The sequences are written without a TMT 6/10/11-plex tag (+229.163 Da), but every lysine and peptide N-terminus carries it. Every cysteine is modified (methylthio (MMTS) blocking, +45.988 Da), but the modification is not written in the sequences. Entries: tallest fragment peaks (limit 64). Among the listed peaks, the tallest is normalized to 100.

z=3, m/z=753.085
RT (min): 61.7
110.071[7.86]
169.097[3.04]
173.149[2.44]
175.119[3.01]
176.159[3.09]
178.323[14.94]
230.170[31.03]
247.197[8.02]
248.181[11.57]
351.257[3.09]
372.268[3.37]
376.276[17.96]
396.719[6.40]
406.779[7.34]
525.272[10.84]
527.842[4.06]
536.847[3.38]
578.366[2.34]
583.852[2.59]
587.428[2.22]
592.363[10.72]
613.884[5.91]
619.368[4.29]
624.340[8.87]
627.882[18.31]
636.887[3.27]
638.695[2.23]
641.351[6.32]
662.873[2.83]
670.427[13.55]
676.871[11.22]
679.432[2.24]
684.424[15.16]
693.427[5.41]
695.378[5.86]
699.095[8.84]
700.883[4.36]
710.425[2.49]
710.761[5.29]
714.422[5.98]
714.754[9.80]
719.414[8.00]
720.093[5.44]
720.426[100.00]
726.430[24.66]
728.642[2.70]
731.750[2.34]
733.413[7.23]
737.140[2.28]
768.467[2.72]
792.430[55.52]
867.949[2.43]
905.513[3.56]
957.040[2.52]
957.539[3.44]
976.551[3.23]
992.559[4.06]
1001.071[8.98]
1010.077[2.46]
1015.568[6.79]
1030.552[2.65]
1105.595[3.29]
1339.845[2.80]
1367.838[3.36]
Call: KRS(ph)IEEAIPAVCK (confidence 0.99)
Monoisotopic mass: 2256.2344 Da
Cleavages seen: 10 of 12
Source protein: Platelet-derived growth factor subunit A (Pdgfa, P20033)
Protein's organism: Mus musculus
Precursor neutral mass: 2256.233 Da
Peak identities:
110.071[7.86] <?>
169.097[3.04] <int(PA)>
173.149[2.44] <?>
175.119[3.01] <?>
176.159[3.09] <?>
178.323[14.94] <?>
230.170[31.03] <tag ion>
247.197[8.02] <?>
248.181[11.57] <?>
351.257[3.09] <?>
372.268[3.37] <b2++>
376.276[17.96] <y1>
396.719[6.40] <y5++>
406.779[7.34] <b3-H3PO4++>
525.272[10.84] <y2>
527.842[4.06] <b5-H3PO4++>
536.847[3.38] <?>
578.366[2.34] <?>
583.852[2.59] <?>
587.428[2.22] <b1>
592.363[10.72] <b6-H3PO4++>
613.884[5.91] <?>
619.368[4.29] <?>
624.340[8.87] <y3>
627.882[18.31] <b7-H3PO4++>
636.887[3.27] <?>
638.695[2.23] <?>
641.351[6.32] <b6++>
662.873[2.83] <?>
670.427[13.55] <?>
676.871[11.22] <b7++>
679.432[2.24] <?>
684.424[15.16] <b8-H3PO4++>
693.427[5.41] <?>
695.378[5.86] <y4>
699.095[8.84] <?>
700.883[4.36] <?>
710.425[2.49] <?>
710.761[5.29] <?>
714.422[5.98] <?>
714.754[9.80] <?>
719.414[8.00] <?>
720.093[5.44] <?>
720.426[100.00] <precursor-H3PO4+++>
726.430[24.66] <?>
728.642[2.70] <?>
731.750[2.34] <?>
733.413[7.23] <b8++>
737.140[2.28] <?>
768.467[2.72] <b10-H3PO4++>
792.430[55.52] <y5>
867.949[2.43] <?>
905.513[3.56] <y6>
957.040[2.52] <?>
957.539[3.44] <?>
976.551[3.23] <y7>
992.559[4.06] <?>
1001.071[8.98] <?>
1010.077[2.46] <?>
1015.568[6.79] <?>
1030.552[2.65] <?>
1105.595[3.29] <y8>
1339.845[2.80] <?>
1367.838[3.36] <b8-H3PO4>

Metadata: Species sampled: Mus musculus. The digestion used trypsin. Measured on Orbitrap Fusion Lumos.